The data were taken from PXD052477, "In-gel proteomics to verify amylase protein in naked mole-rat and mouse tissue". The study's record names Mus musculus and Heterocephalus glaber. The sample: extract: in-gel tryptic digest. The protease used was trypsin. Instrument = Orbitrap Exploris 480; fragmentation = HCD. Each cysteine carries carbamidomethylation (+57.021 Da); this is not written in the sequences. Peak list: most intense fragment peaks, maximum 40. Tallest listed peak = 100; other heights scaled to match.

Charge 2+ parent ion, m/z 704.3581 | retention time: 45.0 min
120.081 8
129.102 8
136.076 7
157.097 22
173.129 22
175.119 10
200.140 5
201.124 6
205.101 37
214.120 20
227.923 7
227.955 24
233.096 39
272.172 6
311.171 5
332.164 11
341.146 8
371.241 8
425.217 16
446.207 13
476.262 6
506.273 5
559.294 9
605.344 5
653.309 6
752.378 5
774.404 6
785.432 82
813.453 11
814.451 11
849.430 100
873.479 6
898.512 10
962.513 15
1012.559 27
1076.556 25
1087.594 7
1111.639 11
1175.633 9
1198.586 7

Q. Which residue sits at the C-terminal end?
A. R, arginine.

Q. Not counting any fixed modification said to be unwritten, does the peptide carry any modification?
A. Yes, it bears oxidation on M8.

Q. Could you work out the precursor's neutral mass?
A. 1406.702 Da, from (m/z − 1.00728) × 2.

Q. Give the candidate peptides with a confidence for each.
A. {"TMVNLPVM(+15.99)SPFR": 0.99}

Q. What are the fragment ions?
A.
| m/z | ion |
|---|---|
| 120.081 | immonium F |
| 175.119 | y1 |
| 205.101 | a2 |
| 214.120 | int. VN |
| 233.096 | b2 |
| 332.164 | b3 |
| 425.217 | y7++ |
| 446.207 | b4 |
| 506.273 | y4 |
| 559.294 | b5 |
| 653.309 | y5 |
| 752.378 | y6 |
| 785.432 | y7-CH4SO |
| 849.430 | y7 |
| 898.512 | y8-CH4SO |
| 962.513 | y8 |
| 1012.559 | y9-CH4SO |
| 1076.556 | y9 |
| 1175.633 | y10 |

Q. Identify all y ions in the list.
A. y1, y4, y5, y6, y7, y8, y9 and y10.

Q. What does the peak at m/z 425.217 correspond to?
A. m/z 425.217 is due to y7++, that is, the last 7 residues (PVMSPFR), charge 2+.